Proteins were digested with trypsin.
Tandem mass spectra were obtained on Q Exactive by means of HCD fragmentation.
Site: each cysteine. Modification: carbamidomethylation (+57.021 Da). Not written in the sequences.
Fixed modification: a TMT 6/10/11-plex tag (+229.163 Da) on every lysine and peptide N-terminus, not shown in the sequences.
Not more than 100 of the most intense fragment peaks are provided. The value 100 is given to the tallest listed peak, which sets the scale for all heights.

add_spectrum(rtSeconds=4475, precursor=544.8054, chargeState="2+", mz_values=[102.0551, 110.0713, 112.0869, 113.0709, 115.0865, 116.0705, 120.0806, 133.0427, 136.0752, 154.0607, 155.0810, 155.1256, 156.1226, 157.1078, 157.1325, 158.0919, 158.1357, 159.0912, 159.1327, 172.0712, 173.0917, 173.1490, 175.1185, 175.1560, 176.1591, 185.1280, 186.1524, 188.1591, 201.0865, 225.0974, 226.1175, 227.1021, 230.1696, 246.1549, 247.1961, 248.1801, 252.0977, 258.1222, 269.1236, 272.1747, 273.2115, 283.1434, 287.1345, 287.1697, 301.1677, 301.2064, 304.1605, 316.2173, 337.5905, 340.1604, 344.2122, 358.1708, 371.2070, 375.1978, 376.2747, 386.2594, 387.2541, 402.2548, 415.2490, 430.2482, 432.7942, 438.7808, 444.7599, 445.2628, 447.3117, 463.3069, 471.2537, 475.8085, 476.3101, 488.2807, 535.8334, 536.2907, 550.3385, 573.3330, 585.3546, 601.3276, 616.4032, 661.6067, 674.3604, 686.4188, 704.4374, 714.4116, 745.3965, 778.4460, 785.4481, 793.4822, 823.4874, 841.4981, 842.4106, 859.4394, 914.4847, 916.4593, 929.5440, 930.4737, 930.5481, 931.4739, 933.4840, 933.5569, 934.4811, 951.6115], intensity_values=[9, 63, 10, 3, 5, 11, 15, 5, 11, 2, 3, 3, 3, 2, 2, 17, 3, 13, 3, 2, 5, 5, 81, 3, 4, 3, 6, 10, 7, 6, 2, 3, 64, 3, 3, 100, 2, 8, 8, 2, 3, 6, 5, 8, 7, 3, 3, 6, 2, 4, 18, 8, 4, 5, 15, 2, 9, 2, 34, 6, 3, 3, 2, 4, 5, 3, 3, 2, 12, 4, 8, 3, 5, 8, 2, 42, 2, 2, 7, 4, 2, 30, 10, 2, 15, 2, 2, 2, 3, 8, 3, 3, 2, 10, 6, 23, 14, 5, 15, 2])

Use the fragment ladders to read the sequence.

Precursor neutral mass is 1087.596 Da (m/z 544.8054, charge state 2+).

For the y series, read from the C-terminus and start from water plus a proton (19.018):
y1 175.1185: +156.1007 = R
y2 304.1605: +129.0420 = E
y3 375.1978: +71.0373 = A
y4 488.2807: +113.0829 = L/I
y5 674.3604: +186.0797 = W
y6 745.3965: +71.0361 = A
Spacing between the final y ion and MH+: 343.21 = N with the terminal +229.16

b ions: N-terminus first, starting mass one proton (1.007):
b1 344.2122: +343.2049 = N with the terminal +229.16
b2 415.2490: +71.0368 = A
b3 601.3276: +186.0786 = W
b4 714.4116: +113.0840 = L/I
b5 785.4481: +71.0365 = A
b6 914.4847: +129.0366 = E
MH+ - H2O - last b ion: 156.11 = R

The matched sequence, NAWLAER, has a theoretical mass of 1087.598 Da. Note that the steps do not separate L from I.

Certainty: very high, 99%
Ions assigned: 175.1185 = y1, 230.1696 = cleaved tag, 601.3276 = b3, 415.2490 = b2, 714.4116 = b4, 344.2122 = b1, 158.0919 = y1-NH3, 785.4481 = b5, 159.0912 = imm. W, 745.3965 = y6, 112.0869 = imm. R-NH3, 102.0551 = imm. E, 387.2541 = a2, 573.3330 = a3, 358.1708 = y3-NH3, 674.3604 = y5, 316.2173 = a1, 287.1345 = y2-NH3, 375.1978 = y3, 488.2807 = y4, 371.2070 = int(AWL), 686.4188 = a4, 304.1605 = y2, 536.2907 = precursor-NH3++, 914.4847 = b6, 471.2537 = y4-NH3, 157.1078 = y1-H2O